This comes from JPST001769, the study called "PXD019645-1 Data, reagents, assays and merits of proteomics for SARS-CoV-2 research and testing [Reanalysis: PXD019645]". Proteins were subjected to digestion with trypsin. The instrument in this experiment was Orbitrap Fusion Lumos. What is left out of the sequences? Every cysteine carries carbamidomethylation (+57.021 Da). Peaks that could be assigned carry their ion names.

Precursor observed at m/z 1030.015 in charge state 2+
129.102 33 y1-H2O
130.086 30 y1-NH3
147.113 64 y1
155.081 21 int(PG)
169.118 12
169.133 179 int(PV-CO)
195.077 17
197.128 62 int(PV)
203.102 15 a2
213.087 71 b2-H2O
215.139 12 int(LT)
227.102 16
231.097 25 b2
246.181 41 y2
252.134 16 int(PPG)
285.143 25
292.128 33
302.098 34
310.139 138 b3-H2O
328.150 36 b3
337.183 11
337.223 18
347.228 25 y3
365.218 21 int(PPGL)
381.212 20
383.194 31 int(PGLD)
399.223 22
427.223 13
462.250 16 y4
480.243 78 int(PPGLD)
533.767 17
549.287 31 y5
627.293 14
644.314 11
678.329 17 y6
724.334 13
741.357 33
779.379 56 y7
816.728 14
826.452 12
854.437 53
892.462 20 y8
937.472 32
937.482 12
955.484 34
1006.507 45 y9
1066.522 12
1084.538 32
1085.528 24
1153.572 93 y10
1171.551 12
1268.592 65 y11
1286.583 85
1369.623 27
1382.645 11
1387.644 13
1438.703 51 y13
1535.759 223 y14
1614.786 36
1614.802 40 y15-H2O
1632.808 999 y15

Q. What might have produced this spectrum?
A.
#1 ETPVPPGLDFNLTESDTVK (0.99)

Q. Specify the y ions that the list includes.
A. y1, y2, y3, y4, y5, y6, y7, y8, y9, y10, y11, y13, y14 and y15.

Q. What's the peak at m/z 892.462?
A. The peak at m/z 892.462 is assigned to y8, which represents the last 8 residues (LTESDTVK), charge 1+.